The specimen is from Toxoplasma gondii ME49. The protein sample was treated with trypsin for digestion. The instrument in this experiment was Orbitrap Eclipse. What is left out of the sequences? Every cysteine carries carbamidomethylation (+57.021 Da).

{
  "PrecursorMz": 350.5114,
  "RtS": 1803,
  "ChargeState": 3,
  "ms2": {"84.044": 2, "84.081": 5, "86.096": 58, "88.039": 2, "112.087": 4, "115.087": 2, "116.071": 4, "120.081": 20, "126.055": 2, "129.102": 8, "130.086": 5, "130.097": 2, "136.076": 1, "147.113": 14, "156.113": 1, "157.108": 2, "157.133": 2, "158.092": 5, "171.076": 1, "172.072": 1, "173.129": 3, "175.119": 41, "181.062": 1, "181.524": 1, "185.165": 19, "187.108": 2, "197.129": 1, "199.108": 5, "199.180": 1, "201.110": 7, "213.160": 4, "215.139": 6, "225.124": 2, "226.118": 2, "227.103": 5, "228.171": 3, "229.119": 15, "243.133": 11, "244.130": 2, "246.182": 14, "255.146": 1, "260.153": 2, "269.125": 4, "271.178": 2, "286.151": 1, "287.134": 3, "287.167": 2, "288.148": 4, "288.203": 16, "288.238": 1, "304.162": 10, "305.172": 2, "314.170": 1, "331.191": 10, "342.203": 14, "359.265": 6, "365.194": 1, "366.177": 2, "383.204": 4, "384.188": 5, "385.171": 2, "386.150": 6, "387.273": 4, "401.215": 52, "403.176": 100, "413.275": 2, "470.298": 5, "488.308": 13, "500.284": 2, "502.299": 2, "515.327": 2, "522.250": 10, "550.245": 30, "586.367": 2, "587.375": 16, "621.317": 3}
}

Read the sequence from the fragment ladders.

The precursor, m/z 350.5114 with charge state 3+, has neutral mass 1048.512 Da.

y ions: C-terminus first, starting mass water plus a proton (19.018):
y1 175.119: +156.101 = R
y2 304.162: +129.043 = E
y3 401.215: +97.053 = P
y4 500.284: +99.069 = V
Going from the last y ion to the whole peptide (MH+): 549.24 = a stretch of undetermined residues

From the N-terminus, the b series, with one proton (1.007) as its origin:
b2 288.148: +287.141 = a gap that may be M + R, or T + W (this step gives no order)
b3 403.176: +115.028 = D
b4 550.245: +147.069 = F

Reading, N- to C-terminus: {287.141}DFVPER (unresolved stretches are given as masses).

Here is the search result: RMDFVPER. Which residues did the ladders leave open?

RM weighs 287.142, for the gap of 287.141.
The peptide's calculated mass is 1048.512 Da.

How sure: confident, 99%
Explained peaks: 84.044 [immonium E-H2O], 88.039 [immonium D], 112.087 [immonium R-NH3], 120.081 [immonium F], 157.108 [y1-H2O], 158.092 [y1-NH3], 175.119 [y1], 197.129 [int. VP], 199.108 [int. PE-CO], 201.110 [y3 2+], 227.103 [int. PE], 260.153 [a2], 286.151 [y2-H2O], 287.134 [y2-NH3], 288.148 [b2], 304.162 [y2], 383.204 [y3-H2O], 384.188 [y3-NH3], 386.150 [b3-NH3], 401.215 [y3], 403.176 [b3], 500.284 [y4], 522.250 [a4], 550.245 [b4]